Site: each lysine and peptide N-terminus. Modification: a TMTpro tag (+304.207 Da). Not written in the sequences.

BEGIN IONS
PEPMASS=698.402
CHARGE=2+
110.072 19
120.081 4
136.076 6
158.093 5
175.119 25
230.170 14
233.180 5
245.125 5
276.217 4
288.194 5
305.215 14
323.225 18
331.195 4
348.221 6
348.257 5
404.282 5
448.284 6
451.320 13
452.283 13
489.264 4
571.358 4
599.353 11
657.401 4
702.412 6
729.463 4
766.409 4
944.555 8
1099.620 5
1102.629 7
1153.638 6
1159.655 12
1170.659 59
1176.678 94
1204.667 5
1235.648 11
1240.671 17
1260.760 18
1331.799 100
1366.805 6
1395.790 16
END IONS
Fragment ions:
mz,ion
175.119,y1
729.463,y7
944.555,y9
766.409,b4
158.093,y1-NH3
245.125,y2-NH3
702.412,b4-CH4SO
1204.667,b9-NH3
1395.790,p
305.215,whole tag
Leading candidate: M[Oxidation]NTVIAALSR
Probability correct: 0.90
Modifications: oxidation on M1
Molecular formula: C53[13C]7H107N15[15N]2O18S
Calculated monoisotopic mass: 1394.7876 Da
Bonds covered: 4 of 9
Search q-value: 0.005
Protein: Corticosteroid-binding globulin (SERPINA6, P08185)
Taxon: Homo sapiens
Neutral mass: 1394.789 Da

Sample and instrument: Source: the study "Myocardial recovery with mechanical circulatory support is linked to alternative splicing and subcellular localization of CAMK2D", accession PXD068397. Sample: Homo sapiens. The proteins underwent trypsin digestion. Measured on Q Exactive HF-X. Fragments with a clear isotope pattern were recalculated as singly charged ions.